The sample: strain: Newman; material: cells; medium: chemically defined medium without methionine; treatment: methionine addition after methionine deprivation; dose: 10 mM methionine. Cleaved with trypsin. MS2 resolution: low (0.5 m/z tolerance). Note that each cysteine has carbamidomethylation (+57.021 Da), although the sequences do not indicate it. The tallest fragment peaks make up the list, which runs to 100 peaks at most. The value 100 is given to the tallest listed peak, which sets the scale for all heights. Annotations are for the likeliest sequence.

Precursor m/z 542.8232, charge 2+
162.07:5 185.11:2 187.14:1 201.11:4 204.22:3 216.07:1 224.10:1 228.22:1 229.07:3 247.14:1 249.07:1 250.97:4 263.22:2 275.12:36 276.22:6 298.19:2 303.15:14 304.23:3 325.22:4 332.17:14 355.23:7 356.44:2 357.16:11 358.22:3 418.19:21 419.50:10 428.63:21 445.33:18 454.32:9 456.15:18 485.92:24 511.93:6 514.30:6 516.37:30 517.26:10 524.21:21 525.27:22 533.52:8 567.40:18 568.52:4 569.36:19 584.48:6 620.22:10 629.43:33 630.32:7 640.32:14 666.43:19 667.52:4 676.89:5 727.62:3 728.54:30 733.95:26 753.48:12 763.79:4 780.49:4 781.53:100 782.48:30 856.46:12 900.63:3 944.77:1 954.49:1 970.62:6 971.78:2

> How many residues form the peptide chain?
Length: 9 residues.

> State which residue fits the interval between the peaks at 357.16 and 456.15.
Peak-to-peak difference 98.99; matches valine (V), residue mass 99.07.

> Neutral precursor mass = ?
It is 1083.632 Da, since (m/z − 1.00728) × 2 gives that value.

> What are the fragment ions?
185.11 y_1; 332.17 y_2; 445.33 y_3; 516.37 y_4; 629.43 y_5; 728.54 y_6; 856.46 y_7; 229.07 b_2; 357.16 b_3; 456.15 b_4; 569.36 b_5; 640.32 b_6; 753.48 b_7; 900.63 b_8; 201.11 a_2; 358.22 b_3 M+1; 517.26 y_4 M+1; 630.32 y_5 M+1

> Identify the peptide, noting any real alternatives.
DLQVLAIFR(+10.01)
Match confidence: 99%